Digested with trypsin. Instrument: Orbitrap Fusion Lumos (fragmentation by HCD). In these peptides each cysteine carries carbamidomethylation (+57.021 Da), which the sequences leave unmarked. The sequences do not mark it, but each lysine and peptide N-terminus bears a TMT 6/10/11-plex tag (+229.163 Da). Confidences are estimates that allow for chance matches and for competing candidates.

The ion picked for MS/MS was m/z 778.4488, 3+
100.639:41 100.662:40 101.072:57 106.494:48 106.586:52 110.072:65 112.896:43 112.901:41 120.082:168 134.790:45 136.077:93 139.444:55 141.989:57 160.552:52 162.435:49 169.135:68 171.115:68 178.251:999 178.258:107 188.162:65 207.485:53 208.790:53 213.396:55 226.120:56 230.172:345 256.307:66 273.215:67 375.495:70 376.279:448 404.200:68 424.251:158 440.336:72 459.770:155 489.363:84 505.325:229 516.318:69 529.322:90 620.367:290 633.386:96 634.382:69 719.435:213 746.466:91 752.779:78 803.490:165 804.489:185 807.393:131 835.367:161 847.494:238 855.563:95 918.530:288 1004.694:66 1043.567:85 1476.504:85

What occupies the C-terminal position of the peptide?
Lysine, symbol K.

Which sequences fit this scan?
  VYQVQALEEQLGLQEK 99%

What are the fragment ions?
376.279 is y1; 505.325 is y2; 633.386 is y3; 746.466 is y4; 803.490 is y5; 620.367 is b3; 719.435 is b4; 847.494 is b5; 918.530 is b6; 101.072 is imm Q; 136.077 is imm Y; 230.172 is intact tag

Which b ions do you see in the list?
b3, b4, b5 and b6.

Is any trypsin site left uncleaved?
None.

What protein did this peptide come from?
Fimbrial assembly family protein (Dhaf_3548, B8FQA5), residues 76 to 91.